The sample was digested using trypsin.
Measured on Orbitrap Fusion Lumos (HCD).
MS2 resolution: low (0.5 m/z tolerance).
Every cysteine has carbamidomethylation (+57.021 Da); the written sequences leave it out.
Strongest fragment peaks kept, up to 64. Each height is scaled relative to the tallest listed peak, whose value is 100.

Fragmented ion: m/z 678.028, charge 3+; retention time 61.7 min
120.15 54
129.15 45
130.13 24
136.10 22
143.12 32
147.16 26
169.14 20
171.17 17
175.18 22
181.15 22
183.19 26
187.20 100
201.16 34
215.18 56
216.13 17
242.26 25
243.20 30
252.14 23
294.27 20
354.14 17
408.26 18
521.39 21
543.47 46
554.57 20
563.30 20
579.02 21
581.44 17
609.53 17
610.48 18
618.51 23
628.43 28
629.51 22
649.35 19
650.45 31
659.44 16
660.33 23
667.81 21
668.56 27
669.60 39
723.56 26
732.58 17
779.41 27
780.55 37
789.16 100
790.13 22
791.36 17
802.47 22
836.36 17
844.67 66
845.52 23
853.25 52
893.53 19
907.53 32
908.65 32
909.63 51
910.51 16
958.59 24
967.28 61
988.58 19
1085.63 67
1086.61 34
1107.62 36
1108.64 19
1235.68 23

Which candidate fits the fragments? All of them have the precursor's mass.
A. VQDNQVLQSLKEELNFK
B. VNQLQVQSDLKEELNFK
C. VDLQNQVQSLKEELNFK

Candidate C: VDLQNQVQSLKEELNFK. b and y ions matched in the spectrum: 13 for A, 11 for B and 17 for C.

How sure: 99%
Ion assignments: [(120.15, "imm F"), (129.15, "y1-H2O"), (147.16, "y1"), (187.20, "a2"), (215.18, "b2"), (294.27, "y2"), (408.26, "y3"), (521.39, "y4"), (554.57, "y9^2 or b10-H2O^2"), (563.30, "b10^2"), (609.53, "y10-H2O^2"), (618.51, "y10^2 or b11-H2O^2"), (650.45, "y5"), (667.81, "y11^2"), (779.41, "y6"), (789.16, "y13^2"), (853.25, "y14^2"), (907.53, "y7"), (909.63, "y15^2"), (967.28, "y16^2"), (1107.62, "y9"), (1108.64, "y9+i"), (1235.68, "y10")]